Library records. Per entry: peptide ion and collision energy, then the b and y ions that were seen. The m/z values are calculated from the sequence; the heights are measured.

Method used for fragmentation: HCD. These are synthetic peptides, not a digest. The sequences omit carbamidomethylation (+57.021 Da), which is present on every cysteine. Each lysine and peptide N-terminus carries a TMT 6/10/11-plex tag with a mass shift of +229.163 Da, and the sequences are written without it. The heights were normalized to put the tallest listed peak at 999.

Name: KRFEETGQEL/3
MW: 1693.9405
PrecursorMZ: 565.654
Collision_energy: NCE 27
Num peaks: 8
132.102 341 y1
261.145 98 y2
510.324 49 b4 2+
574.845 98 b5 2+
625.369 73 b6 2+
653.880 171 b7 2+
717.909 999 b8 2+
782.430 878 b9 2+

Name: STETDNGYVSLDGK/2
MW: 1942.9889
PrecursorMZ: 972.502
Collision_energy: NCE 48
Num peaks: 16
317.202 649 b1
376.276 160 y1
418.250 390 b2
433.297 999 y2
547.292 480 b3
548.324 170 y3
591.322 30 y9 2+
648.340 130 b4
661.408 60 y4
748.440 100 y5
763.367 480 b5
847.509 40 y6
877.410 200 b6
934.432 240 b7
1097.495 60 b8
1196.563 20 b9

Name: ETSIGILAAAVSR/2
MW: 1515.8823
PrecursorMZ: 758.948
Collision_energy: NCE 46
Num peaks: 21
175.119 450 y1
262.151 120 y2
359.213 430 b1
361.219 50 y3
432.257 170 y4
460.260 220 b2
503.294 90 y5
547.292 380 b3
574.331 90 y6
660.377 160 b4
687.415 90 y7
717.398 999 b5
800.499 30 y8
830.482 629 b6
857.520 150 y9
943.566 130 b7
970.604 60 y10
1014.603 80 b8
1057.636 70 y11
1085.640 30 b9
1158.684 90 y12

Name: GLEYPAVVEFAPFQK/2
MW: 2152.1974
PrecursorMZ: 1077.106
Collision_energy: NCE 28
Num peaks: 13
376.276 143 y1
400.276 143 b2
529.318 571 b3
692.382 999 b4
748.456 856 y4
819.493 285 y5
959.540 285 b7
966.561 143 y6
1058.608 143 b8
1095.604 143 y7
1194.672 143 y8
1405.756 143 b11
1461.830 285 y11

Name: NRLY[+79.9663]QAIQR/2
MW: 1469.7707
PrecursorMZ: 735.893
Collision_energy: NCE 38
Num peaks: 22
175.119 999 y1
303.178 290 y2
344.213 100 b1
416.262 100 y3
428.718 50 b4 2+
487.299 90 y4
492.747 210 b5 2+
500.314 160 b2
528.265 390 b6 2+
564.290 70 y8 2+
584.807 150 b7 2+
613.398 30 b3
615.357 50 y5
648.837 290 b8 2+
856.428 30 b4
858.387 70 y6
971.471 110 y7
984.487 40 b5
1055.524 80 b6
1127.572 20 y8
1168.608 110 b7
1296.666 140 b8

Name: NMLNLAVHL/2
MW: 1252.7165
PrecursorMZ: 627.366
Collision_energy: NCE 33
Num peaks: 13
269.161 999 y2
344.213 20 b1
368.229 120 y3
439.266 30 y4
475.254 60 b2
552.350 10 y5
561.818 250 b8 2+
588.338 80 b3
666.393 10 y6
702.381 290 b4
815.465 250 b5
886.502 779 b6
985.570 779 b7

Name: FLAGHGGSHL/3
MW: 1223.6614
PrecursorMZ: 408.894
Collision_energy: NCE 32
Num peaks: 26
132.102 200 y1
269.161 290 y2
304.151 390 y6 2+
332.662 90 y7 2+
356.193 430 y3
368.180 40 y8 2+
377.239 500 b1
378.224 300 b5 2+
406.734 250 b6 2+
413.214 70 y4
424.722 30 y9 2+
435.245 360 b7 2+
470.236 629 y5
478.761 360 b8 2+
490.323 599 b2
547.291 60 b9 2+
561.360 430 b3
607.295 50 y6
618.381 999 b4
664.316 50 y7
735.353 30 y8
755.440 40 b5
812.462 20 b6
848.437 10 y9
869.483 40 b7
956.515 40 b8

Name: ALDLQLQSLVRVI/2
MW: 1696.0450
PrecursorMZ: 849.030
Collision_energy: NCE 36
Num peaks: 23
231.170 50 y2
301.207 450 b1
387.271 80 y3
414.291 160 b2
486.340 70 y4
529.318 999 b3
599.424 60 y5
642.402 150 b4
686.456 120 y6
733.948 490 b11 2+
770.461 390 b5
783.482 160 b12 2+
814.515 120 y7
883.545 250 b6
927.599 150 y8
1011.604 100 b7
1055.657 200 y9
1098.636 70 b8
1168.741 549 y10
1211.720 40 b9
1283.768 190 y11
1310.788 30 b10
1396.852 140 y12

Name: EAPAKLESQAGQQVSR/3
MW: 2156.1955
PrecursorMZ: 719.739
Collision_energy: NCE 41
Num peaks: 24
175.119 689 y1
262.151 110 y2
359.213 999 b1
430.250 599 b2
478.302 579 b5 2+
534.845 230 b6 2+
598.340 130 b4
599.366 659 b7 2+
642.882 290 b8 2+
674.358 280 y6
706.911 549 b9 2+
742.430 450 b10 2+
745.395 360 y7
770.940 230 b11 2+
780.439 100 y12 2+
834.970 350 b12 2+
864.484 599 y14 2+
873.454 100 y8
898.999 220 b13 2+
900.002 420 y15 2+
960.486 470 y9
992.049 120 b15 2+
1089.528 390 y10
1202.612 340 y11